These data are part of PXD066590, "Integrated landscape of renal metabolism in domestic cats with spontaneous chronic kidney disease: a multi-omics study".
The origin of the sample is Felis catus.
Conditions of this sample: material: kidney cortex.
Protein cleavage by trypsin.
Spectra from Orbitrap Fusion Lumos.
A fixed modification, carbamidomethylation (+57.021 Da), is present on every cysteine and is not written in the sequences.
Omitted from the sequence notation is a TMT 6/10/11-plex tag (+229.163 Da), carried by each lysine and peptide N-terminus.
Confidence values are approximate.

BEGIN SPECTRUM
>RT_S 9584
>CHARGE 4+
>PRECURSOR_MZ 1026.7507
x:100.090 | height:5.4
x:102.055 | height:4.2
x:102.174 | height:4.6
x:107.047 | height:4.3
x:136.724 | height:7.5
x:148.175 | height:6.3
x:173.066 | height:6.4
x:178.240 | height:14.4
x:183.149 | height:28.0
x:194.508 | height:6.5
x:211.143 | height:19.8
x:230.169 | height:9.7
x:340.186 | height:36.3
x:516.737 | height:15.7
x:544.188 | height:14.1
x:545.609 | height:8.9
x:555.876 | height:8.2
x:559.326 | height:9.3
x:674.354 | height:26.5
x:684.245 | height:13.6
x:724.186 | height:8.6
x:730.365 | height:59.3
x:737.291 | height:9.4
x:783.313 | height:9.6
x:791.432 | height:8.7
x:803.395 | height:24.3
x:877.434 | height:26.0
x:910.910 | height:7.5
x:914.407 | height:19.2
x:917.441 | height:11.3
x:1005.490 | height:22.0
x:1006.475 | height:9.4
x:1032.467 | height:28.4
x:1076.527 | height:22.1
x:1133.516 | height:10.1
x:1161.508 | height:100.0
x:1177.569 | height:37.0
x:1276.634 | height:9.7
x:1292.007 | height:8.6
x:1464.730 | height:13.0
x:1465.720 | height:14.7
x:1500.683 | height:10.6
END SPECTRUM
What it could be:
1) VTEDENDEPIEIPSEDDGTVLLSTVTAQFPGACGLR (90%)
Modified residues: only the fixed ones
Elemental formula: C172[13C]4H280N43[15N]O66S
Calculated mass: 4102.9732 Da
Mass error: +0.1 ppm
Bond coverage: 14 of 35
From protein: TAR DNA-binding protein 43 (TARDBP, A0ABI8AKF2)
Protein positions: 7-42
Measured neutral mass: 4102.974 Da
Ion assignments:
1161.508  b8
730.365  y7
1177.569  y11
340.186  internal EPI
1032.467  b7
183.149  internal PI-28
674.354  b4
877.434  y8
803.395  b5
1076.527  y10
1005.490  y9
211.143  internal PI
544.188  internal PSEDD
1464.730  y14
917.441  b6
1500.683  b11
1133.516  a8
1276.634  y12
230.169  tag ion
559.326  b3
102.055  E immonium